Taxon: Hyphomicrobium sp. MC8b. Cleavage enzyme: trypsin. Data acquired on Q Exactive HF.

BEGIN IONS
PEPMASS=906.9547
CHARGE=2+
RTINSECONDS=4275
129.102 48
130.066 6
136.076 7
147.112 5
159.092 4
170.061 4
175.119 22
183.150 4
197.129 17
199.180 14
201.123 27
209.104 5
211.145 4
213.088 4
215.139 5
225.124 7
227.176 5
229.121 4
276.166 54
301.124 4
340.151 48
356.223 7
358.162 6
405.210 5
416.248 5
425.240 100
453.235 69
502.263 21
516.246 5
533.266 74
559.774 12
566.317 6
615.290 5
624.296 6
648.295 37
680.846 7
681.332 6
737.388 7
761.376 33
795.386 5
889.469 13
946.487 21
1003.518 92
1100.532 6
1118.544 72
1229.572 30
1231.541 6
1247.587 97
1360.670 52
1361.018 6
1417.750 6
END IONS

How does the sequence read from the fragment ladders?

At charge 2+, a precursor m/z of 906.9547 gives a neutral mass of 1811.895 Da.

From a start of water plus a proton (19.018), the y ions read from the C-terminal end:
y1 175.119: +156.101 = R
y2 276.166: +101.047 = T
y3 405.210: +129.044 = E
y4 533.266: +128.056 = Q
y5 648.295: +115.029 = D
y6 761.376: +113.081 = L/I
y7 889.469: +128.093 = K
y8 946.487: +57.018 = G
y9 1003.518: +57.031 = G
y10 1118.544: +115.026 = D
y11 1247.587: +129.043 = E
y12 1360.670: +113.083 = L/I
What is left from the last y ion to MH+: 452.23 = unidentified residues

From the N-terminus, the b series, with one proton (1.007) as its origin:
b? 225.124: +224.117 = unidentified residues
b? 340.151: +115.027 = D
b? 453.235: +113.084 = L/I
b? 566.317: +113.082 = L/I

Reading, N- to C-terminus: [224.117]DLLEDGGKLDQETR (unresolved stretches are given as masses). L stands for leucine or isoleucine, which have the same mass.

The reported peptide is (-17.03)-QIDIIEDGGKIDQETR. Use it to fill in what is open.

(-17.03)-QI weighs 224.116, for the gap of 224.117.
The whole peptide comes to 1811.890 Da, against 1811.895 measured.

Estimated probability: 99%
Marked peaks: y1 = 175.119; y2 = 276.166; y3 = 405.210; y4 = 533.266; y5 = 648.295; y6 = 761.376; y7 = 889.469; y8 = 946.487; y9 = 1003.518; y9++ = 502.263; y10 = 1118.544; y10++ = 559.774; y11 = 1247.587; y11++ = 624.296; y12 = 1360.670; y12++ = 680.846; y13++ = 737.388; b2 = 225.124; b3 = 340.151; b4 = 453.235; b5 = 566.317; y4-NH3 = 516.246; y10-H2O = 1100.532; y11-H2O = 1229.572; y11-H2O++ = 615.290; a2 = 197.129; a4 = 425.240; int II-CO = 199.180; int ID-CO = 201.123; int II = 227.176; int ID = 229.121; int IED = 358.162